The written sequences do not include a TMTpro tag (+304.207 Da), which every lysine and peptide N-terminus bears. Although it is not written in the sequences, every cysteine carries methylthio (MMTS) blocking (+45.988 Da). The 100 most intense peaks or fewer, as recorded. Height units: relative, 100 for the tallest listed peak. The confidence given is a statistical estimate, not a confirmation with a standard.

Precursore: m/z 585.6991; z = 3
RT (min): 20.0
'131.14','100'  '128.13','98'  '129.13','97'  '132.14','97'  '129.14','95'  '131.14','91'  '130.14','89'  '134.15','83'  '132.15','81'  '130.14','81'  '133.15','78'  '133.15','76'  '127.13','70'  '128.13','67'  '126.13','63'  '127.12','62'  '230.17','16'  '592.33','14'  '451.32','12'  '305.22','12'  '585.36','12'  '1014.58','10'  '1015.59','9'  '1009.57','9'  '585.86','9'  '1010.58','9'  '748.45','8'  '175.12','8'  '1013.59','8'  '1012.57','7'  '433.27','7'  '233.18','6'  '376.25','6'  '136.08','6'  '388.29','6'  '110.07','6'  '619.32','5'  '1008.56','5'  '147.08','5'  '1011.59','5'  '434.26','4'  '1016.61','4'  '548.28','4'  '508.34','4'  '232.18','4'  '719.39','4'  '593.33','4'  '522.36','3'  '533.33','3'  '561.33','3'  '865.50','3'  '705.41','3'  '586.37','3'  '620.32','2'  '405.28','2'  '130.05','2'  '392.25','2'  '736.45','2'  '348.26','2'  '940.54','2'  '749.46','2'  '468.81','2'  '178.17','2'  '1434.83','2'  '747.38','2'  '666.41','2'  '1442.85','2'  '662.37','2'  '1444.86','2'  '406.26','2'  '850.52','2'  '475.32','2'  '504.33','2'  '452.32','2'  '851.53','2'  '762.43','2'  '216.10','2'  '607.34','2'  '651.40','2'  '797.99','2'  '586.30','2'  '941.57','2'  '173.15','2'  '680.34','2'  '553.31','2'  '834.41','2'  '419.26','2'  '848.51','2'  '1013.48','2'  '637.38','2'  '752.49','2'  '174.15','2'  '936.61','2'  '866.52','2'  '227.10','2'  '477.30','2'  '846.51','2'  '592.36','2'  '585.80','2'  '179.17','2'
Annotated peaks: 131.14 (reporter), 128.13 (reporter), 129.13 (reporter), 132.14 (reporter), 129.14 (reporter), 131.14 (reporter), 130.14 (reporter), 134.15 (reporter), 132.15 (reporter), 130.14 (reporter), 133.15 (reporter), 133.15 (reporter), 127.13 (reporter), 128.13 (reporter), 126.13 (reporter), 127.12 (reporter), 451.32 (y1+), 305.22 (cleaved tag), 748.45 (y4+), 433.27 (b1+), 522.36 (y2+), 405.28 (a1+), 749.46 (y4+ 13C), 468.81 (b3++), 504.33 (b4++), 452.32 (y1+ 13C), 651.40 (y3+), 936.61 (b3+)
Top hit: QKAAPEAK
Assignment confidence: strong
Modified residues: only the fixed ones
Chemical formula: C60[13C]21H138N14[15N]6O21
Precursor mass error: -6.7 ppm
Intensity explained: 83%
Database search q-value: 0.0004
Neutral mass: 1754.075 Da
Residues whose order the peaks leave open: K2-A3

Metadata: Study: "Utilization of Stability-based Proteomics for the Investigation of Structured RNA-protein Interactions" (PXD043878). The analysed material came from Homo sapiens. Enzyme: trypsin. Instrument used: Orbitrap Exploris 480. Fragmentation used: HCD.